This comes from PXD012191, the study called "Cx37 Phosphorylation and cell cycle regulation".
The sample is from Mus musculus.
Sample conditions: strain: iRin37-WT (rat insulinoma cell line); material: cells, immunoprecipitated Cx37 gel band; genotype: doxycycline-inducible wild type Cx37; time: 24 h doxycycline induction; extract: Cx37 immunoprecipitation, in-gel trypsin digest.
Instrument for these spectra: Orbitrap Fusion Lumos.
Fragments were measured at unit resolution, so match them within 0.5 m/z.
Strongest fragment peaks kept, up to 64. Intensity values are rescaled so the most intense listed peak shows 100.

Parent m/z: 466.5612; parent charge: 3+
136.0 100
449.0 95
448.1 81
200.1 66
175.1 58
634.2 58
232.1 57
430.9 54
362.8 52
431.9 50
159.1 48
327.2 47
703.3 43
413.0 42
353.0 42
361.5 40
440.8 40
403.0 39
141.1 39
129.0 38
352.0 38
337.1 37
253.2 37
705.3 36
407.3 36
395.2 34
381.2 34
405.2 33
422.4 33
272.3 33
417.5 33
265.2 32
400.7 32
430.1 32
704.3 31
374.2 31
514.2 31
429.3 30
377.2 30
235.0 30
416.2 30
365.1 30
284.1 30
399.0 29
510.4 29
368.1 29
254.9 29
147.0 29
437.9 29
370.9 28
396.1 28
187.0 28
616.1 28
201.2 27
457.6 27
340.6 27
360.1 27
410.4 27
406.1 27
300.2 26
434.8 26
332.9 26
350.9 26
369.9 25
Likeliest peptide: MS(+79.97)APSLGRFVPR, 0.55; MSAPS(+79.97)LGRFVPR, 0.05
Precursor neutral mass: 1396.662 Da
Fragment ions (top candidate): 175.1 is y1, 634.2 is y11(2+), 362.8 is b7(2+), 440.8 is b8(2+), 272.3 is y2, 514.2 is b9(2+)